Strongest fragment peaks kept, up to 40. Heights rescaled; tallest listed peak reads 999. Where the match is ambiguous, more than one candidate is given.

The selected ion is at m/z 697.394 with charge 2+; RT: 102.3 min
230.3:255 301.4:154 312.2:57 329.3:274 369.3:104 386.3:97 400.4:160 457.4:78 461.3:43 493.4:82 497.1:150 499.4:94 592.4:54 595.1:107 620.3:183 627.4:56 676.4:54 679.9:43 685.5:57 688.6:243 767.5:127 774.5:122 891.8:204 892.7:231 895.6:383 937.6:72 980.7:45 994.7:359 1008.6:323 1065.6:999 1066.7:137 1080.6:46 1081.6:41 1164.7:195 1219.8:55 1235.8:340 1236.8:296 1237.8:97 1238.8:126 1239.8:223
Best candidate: (+229.16)-VAGYFQIGPGR 0.99
Calculated mass: 1392.7717 Da
Share of listed intensity explained: 62%
Cleavages seen: 8 of 10
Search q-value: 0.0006
Precursor neutral mass: 1392.773 Da
Order not shown by the fragments: G8-G10
Fragment annotation: 301.4 = a1, 312.2 = y3-NH3, 329.3 = b1 or y3, 369.3 = y4-NH3, 386.3 = y4, 400.4 = b2, 457.4 = b3, 499.4 = y5, 592.4 = a4, 620.3 = b4, 627.4 = y6, 688.6 = precursor-H2O 2+, 767.5 = b5, 774.5 = y7, 895.6 = b6, 937.6 = y8, 980.7 = a7, 994.7 = y9, 1008.6 = b7, 1065.6 = y10, 1066.7 = y10 isotope, 1219.8 = b10

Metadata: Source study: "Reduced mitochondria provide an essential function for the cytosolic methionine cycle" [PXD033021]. The sample was obtained from Paratrimastix pyriformis. Experimental condition: material: cells; tmt channels: differential centrifugation subcellular fractions (LOPIT). Proteolysis: trypsin. Mass spectrometer: Orbitrap Fusion. Fragmentation method: CID. MS2 resolution: low (0.5 m/z tolerance).